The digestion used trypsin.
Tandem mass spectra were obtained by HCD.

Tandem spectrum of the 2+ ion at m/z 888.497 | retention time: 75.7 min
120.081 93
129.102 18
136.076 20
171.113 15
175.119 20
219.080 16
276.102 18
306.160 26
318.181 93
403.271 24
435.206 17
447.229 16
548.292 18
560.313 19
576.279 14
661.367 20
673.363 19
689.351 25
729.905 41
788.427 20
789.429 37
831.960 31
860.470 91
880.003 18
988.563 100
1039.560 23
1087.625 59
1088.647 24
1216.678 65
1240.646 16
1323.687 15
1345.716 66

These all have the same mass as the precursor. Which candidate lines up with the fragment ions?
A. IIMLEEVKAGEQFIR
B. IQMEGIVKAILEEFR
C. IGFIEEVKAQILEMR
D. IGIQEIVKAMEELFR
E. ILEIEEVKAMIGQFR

C = IGFIEEVKAQILEMR.

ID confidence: 99%
Assigned peaks:
120.081: imm F
171.113: b2
175.119: y1
306.160: y2
318.181: b3
435.206: y3
548.292: y4
560.313: b5
661.367: y5
673.363: y11^2+
689.351: b6
729.905: y12^2+
788.427: b7
789.429: y6
831.960: y14^2+
860.470: y7
988.563: y8
1087.625: y9
1216.678: y10
1345.716: y11